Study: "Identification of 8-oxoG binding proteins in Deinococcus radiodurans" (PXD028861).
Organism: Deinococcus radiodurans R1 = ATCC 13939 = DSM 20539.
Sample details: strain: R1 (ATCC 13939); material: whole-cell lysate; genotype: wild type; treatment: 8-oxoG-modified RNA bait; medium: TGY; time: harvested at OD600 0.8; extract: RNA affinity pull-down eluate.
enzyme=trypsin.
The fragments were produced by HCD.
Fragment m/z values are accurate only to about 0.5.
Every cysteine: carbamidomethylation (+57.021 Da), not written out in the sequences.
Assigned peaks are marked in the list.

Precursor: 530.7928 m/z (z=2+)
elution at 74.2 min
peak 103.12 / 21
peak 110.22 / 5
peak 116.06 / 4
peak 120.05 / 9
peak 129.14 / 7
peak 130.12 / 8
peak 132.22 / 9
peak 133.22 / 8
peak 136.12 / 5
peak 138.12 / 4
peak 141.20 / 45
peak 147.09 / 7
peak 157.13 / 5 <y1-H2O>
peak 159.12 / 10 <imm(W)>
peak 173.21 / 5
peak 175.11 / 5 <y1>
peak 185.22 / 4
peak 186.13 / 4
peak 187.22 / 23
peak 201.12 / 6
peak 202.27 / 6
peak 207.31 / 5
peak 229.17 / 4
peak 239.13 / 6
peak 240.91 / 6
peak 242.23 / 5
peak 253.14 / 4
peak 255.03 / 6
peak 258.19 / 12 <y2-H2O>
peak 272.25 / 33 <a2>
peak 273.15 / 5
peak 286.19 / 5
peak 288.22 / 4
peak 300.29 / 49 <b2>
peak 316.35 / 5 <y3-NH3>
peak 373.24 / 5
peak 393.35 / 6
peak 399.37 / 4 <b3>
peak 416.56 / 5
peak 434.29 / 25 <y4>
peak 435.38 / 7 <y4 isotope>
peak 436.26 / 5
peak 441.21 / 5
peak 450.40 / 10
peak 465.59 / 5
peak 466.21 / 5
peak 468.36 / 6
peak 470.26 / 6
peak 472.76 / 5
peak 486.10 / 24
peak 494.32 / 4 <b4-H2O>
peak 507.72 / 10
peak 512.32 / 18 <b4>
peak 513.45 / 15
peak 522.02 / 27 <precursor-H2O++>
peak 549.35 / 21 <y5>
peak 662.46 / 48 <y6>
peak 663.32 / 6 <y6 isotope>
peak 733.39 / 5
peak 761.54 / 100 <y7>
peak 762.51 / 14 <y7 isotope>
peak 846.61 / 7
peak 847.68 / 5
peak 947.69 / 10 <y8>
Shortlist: {"LWVLDTGTR": "99%"}
Modifications: none
Chemical formula: C48H77N13O14
Intensity explained: 53%
Protein match: Yellow-related protein (DR_1790, Q9RTH4)
Protein's organism: Deinococcus radiodurans
Measured neutral mass: 1059.571 Da